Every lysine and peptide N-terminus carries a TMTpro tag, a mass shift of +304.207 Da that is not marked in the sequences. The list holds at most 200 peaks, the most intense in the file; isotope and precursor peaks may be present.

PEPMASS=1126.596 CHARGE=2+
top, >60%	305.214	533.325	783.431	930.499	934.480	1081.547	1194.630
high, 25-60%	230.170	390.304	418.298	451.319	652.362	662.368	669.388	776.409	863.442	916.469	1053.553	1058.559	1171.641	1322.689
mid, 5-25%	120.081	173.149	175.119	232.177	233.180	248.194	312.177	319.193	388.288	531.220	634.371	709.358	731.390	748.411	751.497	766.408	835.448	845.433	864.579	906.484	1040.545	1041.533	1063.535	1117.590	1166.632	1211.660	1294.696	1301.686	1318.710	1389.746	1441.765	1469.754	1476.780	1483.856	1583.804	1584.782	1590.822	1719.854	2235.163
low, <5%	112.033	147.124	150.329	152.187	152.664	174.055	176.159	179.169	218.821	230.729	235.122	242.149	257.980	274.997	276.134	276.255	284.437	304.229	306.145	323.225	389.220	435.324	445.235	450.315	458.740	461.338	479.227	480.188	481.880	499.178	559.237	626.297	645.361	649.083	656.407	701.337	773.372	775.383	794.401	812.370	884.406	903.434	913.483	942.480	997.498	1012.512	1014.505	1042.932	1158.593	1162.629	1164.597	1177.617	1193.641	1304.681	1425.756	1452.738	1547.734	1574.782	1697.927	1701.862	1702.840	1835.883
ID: LDENSAFLQFNW[+31.9898]K, probability 90%
Modified residues: dioxidation on W12
Elemental formula: C91[13C]14H156N20[15N]4O30
Calculated mass: 2251.1770 Da
Cleavages seen: 12 of 12
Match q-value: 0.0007
From protein: Spectrin alpha chain, non-erythrocytic 1 (Sptan1, P16546)
Residues: 1972-1984
Precursor neutral mass: 2251.177 Da
Order not shown by the fragments: none
Assignments: 451.319 -> y1; 669.388 -> y2; 783.431 -> y3; 930.499 -> y4; 1058.559 -> y5; 1171.641 -> y6; 1318.710 -> y7; 1389.746 -> y8; 1476.780 -> y9; 1590.822 -> y10; 1719.854 -> y11; 418.298 -> b1; 533.325 -> b2; 662.368 -> b3; 776.409 -> b4; 863.442 -> b5; 934.480 -> b6; 1081.547 -> b7; 1194.630 -> b8; 1322.689 -> b9; 1469.754 -> b10; 1583.804 -> b11; 652.362 -> y2-NH3; 766.408 -> y3-NH3; 1041.533 -> y5-NH3; 1301.686 -> y7-NH3; 1701.862 -> y11-H2O; 1702.840 -> y11-NH3; 845.433 -> b5-H2O; 916.469 -> b6-H2O; 1063.535 -> b7-H2O; 1304.681 -> b9-H2O; 1452.738 -> b10-NH3; 390.304 -> a1; 634.371 -> a3; 748.411 -> a4; 835.448 -> a5; 906.484 -> a6; 1053.553 -> a7; 1166.632 -> a8; 1294.696 -> a9; 1441.765 -> a10; 1117.590 -> precursor-H2O++; 242.149 -> int LQ; 276.134 -> int QF; 306.145 -> int SAF; 389.220 -> int FLQ; 480.188 -> int FNW[+31.9898]; 120.081 -> Imm-F; 305.214 -> cleaved tag

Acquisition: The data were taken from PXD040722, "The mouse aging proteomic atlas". The sample derives from Mus musculus. Experimental condition: strain: C57BL/6J; genotype: wild type; mixed in run: ages 6, 15, 24 and 30 months. Protease used: trypsin. Analysis was carried out on Orbitrap Fusion Lumos.